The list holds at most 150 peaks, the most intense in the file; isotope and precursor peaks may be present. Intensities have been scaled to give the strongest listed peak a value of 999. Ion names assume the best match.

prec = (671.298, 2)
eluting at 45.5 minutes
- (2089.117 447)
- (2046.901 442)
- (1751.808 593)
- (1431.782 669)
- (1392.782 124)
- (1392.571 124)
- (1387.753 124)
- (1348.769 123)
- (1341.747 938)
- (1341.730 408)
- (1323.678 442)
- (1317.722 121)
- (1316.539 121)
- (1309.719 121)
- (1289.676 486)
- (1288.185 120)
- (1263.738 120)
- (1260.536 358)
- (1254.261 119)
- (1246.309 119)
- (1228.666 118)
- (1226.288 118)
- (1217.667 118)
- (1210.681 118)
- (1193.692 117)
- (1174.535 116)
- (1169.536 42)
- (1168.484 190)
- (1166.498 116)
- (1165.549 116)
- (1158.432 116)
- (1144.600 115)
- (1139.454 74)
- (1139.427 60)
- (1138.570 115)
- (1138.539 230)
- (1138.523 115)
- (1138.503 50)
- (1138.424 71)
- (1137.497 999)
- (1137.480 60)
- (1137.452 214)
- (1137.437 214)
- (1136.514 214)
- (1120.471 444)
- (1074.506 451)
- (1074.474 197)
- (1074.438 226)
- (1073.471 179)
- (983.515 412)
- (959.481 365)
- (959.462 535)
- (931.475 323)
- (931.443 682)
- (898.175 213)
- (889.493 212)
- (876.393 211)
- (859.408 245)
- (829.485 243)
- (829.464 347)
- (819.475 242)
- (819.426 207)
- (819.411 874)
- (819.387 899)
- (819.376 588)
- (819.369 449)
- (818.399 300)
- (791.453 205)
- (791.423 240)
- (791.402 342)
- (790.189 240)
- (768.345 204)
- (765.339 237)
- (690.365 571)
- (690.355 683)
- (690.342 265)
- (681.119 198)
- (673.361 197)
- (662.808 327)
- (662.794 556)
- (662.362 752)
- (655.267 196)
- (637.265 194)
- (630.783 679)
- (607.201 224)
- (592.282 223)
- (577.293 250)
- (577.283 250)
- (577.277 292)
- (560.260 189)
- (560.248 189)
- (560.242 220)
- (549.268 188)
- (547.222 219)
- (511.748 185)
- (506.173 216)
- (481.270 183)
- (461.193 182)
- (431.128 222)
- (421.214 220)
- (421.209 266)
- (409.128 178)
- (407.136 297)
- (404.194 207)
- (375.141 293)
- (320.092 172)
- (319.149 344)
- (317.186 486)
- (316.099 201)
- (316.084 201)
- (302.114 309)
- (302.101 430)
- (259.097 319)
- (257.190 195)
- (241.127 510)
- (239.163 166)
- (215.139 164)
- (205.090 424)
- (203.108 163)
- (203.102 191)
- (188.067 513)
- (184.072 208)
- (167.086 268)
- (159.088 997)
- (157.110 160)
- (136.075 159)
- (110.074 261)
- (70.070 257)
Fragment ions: {"1137.497": "b9", "819.411": "b6", "662.362": "a5", "690.355": "b5", "662.794": "p-NH3(2+)", "959.462": "b8-CH4SO", "1120.471": "b9-NH3", "205.090": "y1", "319.149": "y2", "791.402": "a6", "302.114": "y2-NH3", "577.277": "b4", "859.408": "b7-NH3", "765.339": "y6", "421.214": "a3", "506.173": "y4-NH3", "876.393": "b7", "1168.484": "y9-NH3", "560.248": "b4-NH3", "136.075": "Imm-Y", "1138.503": "b9 13C"}
Proposed sequence: REYQLEGM[Oxidation]NW
Certainty: 99%
Molecular formula: C58H84N16O19S
Bond coverage: 6 of 9
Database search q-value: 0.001
Species: Homo sapiens
Observed mass: 1340.581 Da
Stretches of unproven order: R1-Q4

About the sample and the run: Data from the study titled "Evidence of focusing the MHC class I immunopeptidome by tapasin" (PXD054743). Organism: Homo sapiens. Sample details: strain: LCL 721.220; material: B-lymphoblast cell line; genotype: HLA-B*44:05 W147A mutant with tapasin; extract: MHC class I immunoaffinity purified peptides, acid eluted; fraction: 3. Protease treatment was omitted before the peptides were measured. MS/MS acquired on TripleTOF 5600.